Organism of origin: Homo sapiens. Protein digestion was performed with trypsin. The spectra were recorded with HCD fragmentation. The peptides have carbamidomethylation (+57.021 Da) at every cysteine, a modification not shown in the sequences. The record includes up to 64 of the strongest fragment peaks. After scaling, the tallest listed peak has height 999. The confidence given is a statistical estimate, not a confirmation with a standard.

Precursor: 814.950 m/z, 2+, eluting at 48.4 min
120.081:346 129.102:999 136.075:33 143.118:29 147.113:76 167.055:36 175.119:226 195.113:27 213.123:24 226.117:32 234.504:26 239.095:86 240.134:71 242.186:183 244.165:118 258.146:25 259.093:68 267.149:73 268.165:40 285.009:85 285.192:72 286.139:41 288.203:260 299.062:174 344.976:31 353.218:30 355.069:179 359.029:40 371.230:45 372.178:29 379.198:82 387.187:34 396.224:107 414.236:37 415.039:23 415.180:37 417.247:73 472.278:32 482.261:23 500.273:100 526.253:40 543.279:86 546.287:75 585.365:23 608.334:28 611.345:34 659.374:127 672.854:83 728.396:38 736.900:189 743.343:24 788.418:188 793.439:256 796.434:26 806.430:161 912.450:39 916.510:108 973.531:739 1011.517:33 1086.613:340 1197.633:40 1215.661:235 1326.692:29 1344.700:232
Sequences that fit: {"(carb)-LKEEIGKELEELR": "confident"}
Formula: C70H121N19O25
Theoretical neutral mass: 1627.8781 Da
Backbone bonds with an ion: 12 of 12
Species: Homo sapiens
Precursor neutral mass: 1627.885 Da
Ions assigned: 129.102: a(1), 175.119: y(1), 240.134: internal KE-18, 258.146: internal KE, 259.093: internal EE, 268.165: b(2)-17, 285.192: b(2), 288.203: y(2), 353.218: internal KEL-18, 371.230: internal KEL, 372.178: internal EEI, 387.187: internal KEE, 396.224: b(3)-18, 414.236: b(3), 417.247: y(3), 500.273: internal KEEI, 526.253: b(4)-17, 543.279: b(4), 546.287: y(4), 608.334: y(10)^2, 659.374: y(5), 672.854: y(11)^2, 728.396: y(12)-17^2, 736.900: y(12)^2, 788.418: y(6), 806.430: parent-17^2, 916.510: y(7), 973.531: y(8), 1086.613: y(9), 1215.661: y(10), 1326.692: y(11)-18, 1344.700: y(11)